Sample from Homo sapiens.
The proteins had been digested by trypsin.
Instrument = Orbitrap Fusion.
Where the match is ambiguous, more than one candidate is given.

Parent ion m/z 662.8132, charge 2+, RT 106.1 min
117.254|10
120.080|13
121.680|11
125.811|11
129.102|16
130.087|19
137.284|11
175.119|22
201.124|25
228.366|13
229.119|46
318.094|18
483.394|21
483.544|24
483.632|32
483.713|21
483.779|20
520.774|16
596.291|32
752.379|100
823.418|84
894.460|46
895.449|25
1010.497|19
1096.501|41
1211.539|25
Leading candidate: LDSDAAGVFC[+58.0055]IR [99%]
Mods: carboxymethylation on C10
Formula: C56H89N15O20S
Calculated mass: 1323.6129 Da
Protein's organism: Homo sapiens
Peak labels:
117.254|10 = n/a
120.080|13 = immonium F
121.680|11 = n/a
125.811|11 = n/a
129.102|16 = n/a
130.087|19 = n/a
137.284|11 = n/a
175.119|22 = y1+
201.124|25 = a2+
228.366|13 = n/a
229.119|46 = b2+
318.094|18 = int DSD
483.394|21 = n/a
483.544|24 = n/a
483.632|32 = n/a
483.713|21 = n/a
483.779|20 = n/a
520.774|16 = n/a
596.291|32 = y4+
752.379|100 = y6+
823.418|84 = y7+
894.460|46 = y8+
895.449|25 = n/a
1010.497|19 = n/a
1096.501|41 = y10+
1211.539|25 = y11+